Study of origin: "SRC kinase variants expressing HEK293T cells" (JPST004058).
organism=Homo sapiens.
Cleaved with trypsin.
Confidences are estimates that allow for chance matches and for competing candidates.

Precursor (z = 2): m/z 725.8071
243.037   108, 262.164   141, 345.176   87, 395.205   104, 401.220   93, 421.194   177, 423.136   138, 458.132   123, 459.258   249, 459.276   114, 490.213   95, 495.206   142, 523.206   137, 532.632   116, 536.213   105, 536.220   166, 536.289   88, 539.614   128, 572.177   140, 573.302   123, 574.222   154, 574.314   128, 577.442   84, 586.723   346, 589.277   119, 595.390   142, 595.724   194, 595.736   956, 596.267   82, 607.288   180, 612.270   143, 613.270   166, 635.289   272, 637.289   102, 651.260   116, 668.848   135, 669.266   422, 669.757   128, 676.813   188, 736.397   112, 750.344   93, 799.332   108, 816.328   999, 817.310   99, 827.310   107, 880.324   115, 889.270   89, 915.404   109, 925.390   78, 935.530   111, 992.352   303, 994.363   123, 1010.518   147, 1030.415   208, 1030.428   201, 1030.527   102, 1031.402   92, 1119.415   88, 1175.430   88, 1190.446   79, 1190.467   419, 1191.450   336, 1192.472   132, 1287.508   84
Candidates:
- LFC[Carbamidomethyl]DVY[Phospho]NPQSK (99%)
Chemical formula: C61H92N15O22PS
Calculated monoisotopic mass: 1449.6000 Da
Precursor error: -0.2 ppm
Intensity explained: 46%
Protein: CXXC-type zinc finger protein 1 (CXXC1, Q9P0U4)
Measured neutral mass: 1449.600 Da
Order not fixed by the main ion series: P8-K11
Fragment matches:
816.328	y_6
595.736	y_9++
669.266	y_10++
586.723	y_9-H2O++
992.352	b_7
635.289	b_5
459.258	y_4
1030.428	y_8
676.813	precursor-H3PO4++
421.194	b_3
536.220	b_4
572.177	int DVY[Phospho]N
423.136	int FC[Carbamidomethyl]D
458.132	int DVY[Phospho]
573.302	y_5
915.404	y_7
345.176	y_3-NH3
1190.446	y_9